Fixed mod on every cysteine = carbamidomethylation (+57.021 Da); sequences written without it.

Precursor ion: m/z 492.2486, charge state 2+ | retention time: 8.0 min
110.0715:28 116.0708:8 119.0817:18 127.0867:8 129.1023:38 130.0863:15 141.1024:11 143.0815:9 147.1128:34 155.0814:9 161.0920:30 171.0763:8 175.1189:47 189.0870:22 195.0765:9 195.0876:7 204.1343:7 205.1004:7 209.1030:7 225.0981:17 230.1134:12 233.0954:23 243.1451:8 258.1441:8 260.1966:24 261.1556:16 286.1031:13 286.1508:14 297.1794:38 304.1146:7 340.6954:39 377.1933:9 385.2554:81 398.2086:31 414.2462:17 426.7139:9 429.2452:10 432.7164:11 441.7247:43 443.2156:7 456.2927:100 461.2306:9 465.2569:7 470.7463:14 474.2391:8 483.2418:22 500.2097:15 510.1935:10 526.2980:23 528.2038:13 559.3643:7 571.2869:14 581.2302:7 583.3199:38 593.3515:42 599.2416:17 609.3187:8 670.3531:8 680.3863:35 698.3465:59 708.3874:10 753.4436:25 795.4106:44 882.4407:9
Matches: {"TSDSHAPIR": "99%"}
Modifications: none
Molecular formula: C40H66N14O15
Monoisotopic mass: 982.4832 Da
Matched intensity: 57%
Bonds covered: 7 of 8
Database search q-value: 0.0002
Source protein: Putative zinc transporter (A0A0F7SFV8)
Residues: 26-34
Residues the ladder does not order: P7-I8
Matched peaks: imm(H) = 110.0715, a2 = 161.0920, b2-H2O = 171.0763, y1 = 175.1189, b2 = 189.0870, int. HA = 209.1030, int. SH = 225.0981, b3-H2O = 286.1031, y5++ = 297.1794, b3 = 304.1146, y6++ = 340.6954, y3 = 385.2554, y7++ = 398.2086, y8-H2O++ = 432.7164, y8++ = 441.7247, y4 = 456.2927, precursor-H2O++ = 483.2418, a5 = 500.2097, b5-H2O = 510.1935, b5 = 528.2038, b6-H2O = 581.2302, y5 = 593.3515, b6 = 599.2416, y6 = 680.3863, y7 = 795.4106, y8 = 882.4407

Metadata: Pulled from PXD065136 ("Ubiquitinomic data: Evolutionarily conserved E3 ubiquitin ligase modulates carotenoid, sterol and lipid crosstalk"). Species of origin: Phaffia rhodozyma. Experimental condition: strain: CBS 6938; material: cells; time: 12 h culture; extract: K-ε-GG ubiquitin remnant peptide enrichment. Protein digestion was performed with trypsin. Fragment spectra were generated by HCD and measured on Q Exactive HF-X.